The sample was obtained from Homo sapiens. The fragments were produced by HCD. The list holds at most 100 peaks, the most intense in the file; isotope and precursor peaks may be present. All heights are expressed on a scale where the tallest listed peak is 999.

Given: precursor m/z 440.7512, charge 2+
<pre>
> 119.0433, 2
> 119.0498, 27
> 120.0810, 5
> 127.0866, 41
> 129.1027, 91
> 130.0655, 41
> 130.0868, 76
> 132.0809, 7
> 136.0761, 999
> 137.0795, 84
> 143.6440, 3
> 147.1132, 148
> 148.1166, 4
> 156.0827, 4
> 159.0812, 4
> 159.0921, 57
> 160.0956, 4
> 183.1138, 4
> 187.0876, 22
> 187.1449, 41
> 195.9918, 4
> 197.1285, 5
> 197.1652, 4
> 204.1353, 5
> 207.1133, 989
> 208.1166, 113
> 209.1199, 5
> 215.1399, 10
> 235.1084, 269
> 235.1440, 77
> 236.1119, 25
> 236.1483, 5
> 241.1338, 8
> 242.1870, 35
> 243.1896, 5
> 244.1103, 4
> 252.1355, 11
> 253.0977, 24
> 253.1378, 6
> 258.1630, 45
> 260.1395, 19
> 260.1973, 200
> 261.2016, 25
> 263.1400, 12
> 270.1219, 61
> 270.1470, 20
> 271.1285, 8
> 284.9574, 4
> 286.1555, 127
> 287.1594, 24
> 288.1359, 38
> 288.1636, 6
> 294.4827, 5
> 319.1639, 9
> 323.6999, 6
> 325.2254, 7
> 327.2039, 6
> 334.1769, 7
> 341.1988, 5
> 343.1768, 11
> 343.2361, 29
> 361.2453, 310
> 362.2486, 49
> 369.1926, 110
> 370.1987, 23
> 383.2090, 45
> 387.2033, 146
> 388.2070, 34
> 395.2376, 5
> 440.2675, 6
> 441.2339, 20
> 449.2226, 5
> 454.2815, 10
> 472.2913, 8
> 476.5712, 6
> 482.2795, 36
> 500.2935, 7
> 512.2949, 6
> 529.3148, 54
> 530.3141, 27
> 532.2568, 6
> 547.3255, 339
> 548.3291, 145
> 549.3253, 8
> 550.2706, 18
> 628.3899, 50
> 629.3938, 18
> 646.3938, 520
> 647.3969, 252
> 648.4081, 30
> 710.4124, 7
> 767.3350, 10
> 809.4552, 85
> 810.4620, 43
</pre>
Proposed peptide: AYVWTLK
Match probability: 99%
Formula: C44H65N9O10
Cleavages seen: 6 of 6
Protein: Actin-related protein 2/3 complex subunit 1B (ARPC1B, O15143)
Protein's organism: Homo sapiens
Peak labels:
Imm-Y 136.0761
a_2 207.1133
y_5 646.3938
y_4 547.3255
y_3 361.2453
b_2 235.1084
y_5 isotope 647.3969
y_2 260.1973
y_1 147.1132
VWT internal 387.2033
y_4 isotope 548.3291
VW internal 286.1555
a_2 isotope 208.1166
VWT-H2O internal 369.1926
y_1-H2O 129.1027
y_6 809.4552
Imm-Y isotope 137.0795
YV-CO internal 235.1440
y_1-NH3 130.0868
WT-H2O internal 270.1219
Imm-W 159.0921
y_4-H2O 529.3148
y_3 isotope 362.2486
VW-CO internal 258.1630
y_6 isotope 810.4620
TL-CO internal 187.1449
WT internal 288.1359
y_2-H2O 242.1870
VWT internal isotope 388.2070
y_3-H2O 343.2361
y_4-H2O isotope 530.3141
y_2 isotope 261.2016
b_2 isotope 236.1119
VW internal isotope 287.1594
VWT-H2O internal isotope 370.1987
WT-CO internal 260.1395
YVWT internal 550.2706
YV internal 263.1400
TL internal 215.1399
b_3 334.1769
y_5(2+) 323.6999
VW internal 2nd isotope 288.1636
TL-H2O internal 197.1285
YVW internal 449.2226
YV-CO internal isotope 236.1483
y_2-H2O isotope 243.1896
a_2 2nd isotope 209.1199
y_1 isotope 148.1166
Imm-W isotope 160.0956